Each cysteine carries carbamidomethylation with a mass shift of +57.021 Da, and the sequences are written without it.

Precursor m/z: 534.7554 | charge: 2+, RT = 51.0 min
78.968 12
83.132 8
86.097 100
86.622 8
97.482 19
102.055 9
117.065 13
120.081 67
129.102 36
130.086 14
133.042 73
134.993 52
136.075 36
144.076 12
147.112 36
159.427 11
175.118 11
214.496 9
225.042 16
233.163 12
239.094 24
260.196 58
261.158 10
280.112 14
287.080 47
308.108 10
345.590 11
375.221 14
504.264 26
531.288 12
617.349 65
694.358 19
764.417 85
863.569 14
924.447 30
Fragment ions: imm(L/I) 86.097 | y6 764.417 | imm(C(cam)) 133.042 | imm(F) 120.081 | y5 617.349 | y2 260.196 | b3-H2O 287.080 | y1-H2O 129.102 | y1 147.112 | y7 924.447 | y4 504.264 | internal CF-CO 280.112 | y1-NH3 130.086 | y3 375.221 | a2 117.065 | internal FL-CO 233.163 | internal FL 261.158 | internal CF 308.108 | imm(E) 102.055
Best match: GSCFLEDLK 0.99
Mods: only the fixed ones | Molecular formula: C46H73N11O16S | Error: +0.5 ppm | Intensity explained: 72% | Cleavages seen: 7 of 8 | Species: Paramecium tetraurelia | Order taken from the database: G1-S2

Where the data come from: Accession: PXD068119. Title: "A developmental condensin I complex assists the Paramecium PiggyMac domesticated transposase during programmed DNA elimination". Material from Paramecium tetraurelia was analysed. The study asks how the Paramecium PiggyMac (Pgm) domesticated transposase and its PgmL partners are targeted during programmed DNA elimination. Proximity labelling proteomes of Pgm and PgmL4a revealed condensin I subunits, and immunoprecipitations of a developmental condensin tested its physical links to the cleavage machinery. enzyme=trypsin. Note that the instrument was timsTOF Pro 2.